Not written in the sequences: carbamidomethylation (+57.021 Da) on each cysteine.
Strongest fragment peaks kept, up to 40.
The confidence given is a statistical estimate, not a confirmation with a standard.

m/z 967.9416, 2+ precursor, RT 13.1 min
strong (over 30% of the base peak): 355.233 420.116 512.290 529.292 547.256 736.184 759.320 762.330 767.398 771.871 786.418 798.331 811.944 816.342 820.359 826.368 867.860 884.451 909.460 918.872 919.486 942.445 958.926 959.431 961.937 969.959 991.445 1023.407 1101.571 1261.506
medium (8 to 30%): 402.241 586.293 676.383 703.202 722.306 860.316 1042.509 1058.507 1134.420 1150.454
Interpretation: SLSLQQQQQDGDNGDSSK
Confidence in the match: uncertain
Measured neutral mass: 1933.869 Da
Peak labels: [(959.431, "prec-NH3++"), (529.292, "b_5"), (767.398, "b_7-H2O"), (958.926, "prec-H2O++"), (759.320, "y_14-NH3++"), (1261.506, "y_12-NH3"), (1150.454, "y_11"), (722.306, "y_7")]

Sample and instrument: organism=Mus musculus. The sample: material: spleen macrophages; health: beta-thalassemia; genotype: Hbbth3/+ (heterozygous beta1/beta2 globin deletion). Proteins were digested with trypsin. The instrument was timsTOF Pro 2.